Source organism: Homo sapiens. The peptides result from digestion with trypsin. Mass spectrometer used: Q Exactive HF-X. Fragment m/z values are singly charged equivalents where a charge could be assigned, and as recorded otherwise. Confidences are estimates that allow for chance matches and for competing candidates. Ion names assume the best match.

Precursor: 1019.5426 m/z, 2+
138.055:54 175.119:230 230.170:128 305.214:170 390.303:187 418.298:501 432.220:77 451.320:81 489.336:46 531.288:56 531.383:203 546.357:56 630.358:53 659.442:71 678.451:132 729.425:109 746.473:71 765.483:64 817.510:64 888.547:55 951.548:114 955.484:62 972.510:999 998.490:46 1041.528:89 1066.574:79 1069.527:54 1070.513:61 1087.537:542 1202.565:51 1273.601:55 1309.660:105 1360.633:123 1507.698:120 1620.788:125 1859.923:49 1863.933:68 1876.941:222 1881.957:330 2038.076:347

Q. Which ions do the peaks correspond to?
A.
175.119 y1
432.220 y4
531.288 y5
630.358 y6
729.425 y7
972.510 y9
1087.537 y10
1202.565 y11
1273.601 y12
1360.633 y13
1507.698 y14
1620.788 y15
418.298 b1
531.383 b2
678.451 b3
765.483 b4
951.548 b6
1066.574 b7
1309.660 b9
955.484 y9-17
1069.527 y10-18
1070.513 y10-17
390.303 a1
2038.076 p
305.214 intact tag

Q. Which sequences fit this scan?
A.
1) [+304.2071]-LLFSADN[+0.9840]NEVVVGAER, almost certain, 99%